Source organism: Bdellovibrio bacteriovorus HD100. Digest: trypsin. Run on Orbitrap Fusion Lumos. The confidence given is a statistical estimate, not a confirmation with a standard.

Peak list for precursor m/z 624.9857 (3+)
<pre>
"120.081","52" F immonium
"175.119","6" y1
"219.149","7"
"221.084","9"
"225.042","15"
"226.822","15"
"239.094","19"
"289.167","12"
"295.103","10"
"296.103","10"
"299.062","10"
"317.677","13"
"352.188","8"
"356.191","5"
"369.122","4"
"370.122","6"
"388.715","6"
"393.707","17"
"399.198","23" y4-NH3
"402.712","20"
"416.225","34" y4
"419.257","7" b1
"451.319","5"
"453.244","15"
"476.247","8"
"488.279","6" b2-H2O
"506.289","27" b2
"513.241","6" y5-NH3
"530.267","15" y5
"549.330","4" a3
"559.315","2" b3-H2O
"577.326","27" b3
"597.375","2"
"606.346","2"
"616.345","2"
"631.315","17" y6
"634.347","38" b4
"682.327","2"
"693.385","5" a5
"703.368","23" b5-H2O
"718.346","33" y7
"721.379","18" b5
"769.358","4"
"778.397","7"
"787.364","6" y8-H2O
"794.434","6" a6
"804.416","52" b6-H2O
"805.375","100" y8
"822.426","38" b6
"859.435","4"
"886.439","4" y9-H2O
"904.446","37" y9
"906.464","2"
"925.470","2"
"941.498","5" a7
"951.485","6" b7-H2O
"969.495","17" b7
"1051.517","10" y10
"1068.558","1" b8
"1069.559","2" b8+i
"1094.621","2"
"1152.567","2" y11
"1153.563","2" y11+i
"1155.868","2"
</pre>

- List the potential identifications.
  [TMTpro]-NSAGSTFVSSTNPGSR (0.99)

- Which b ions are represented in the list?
  b1, b2, b3, b4, b5, b6, b7 and b8.

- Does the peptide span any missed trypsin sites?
  There are none.

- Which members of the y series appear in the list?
  y1, y4, y5, y6, y7, y8, y9, y10 and y11.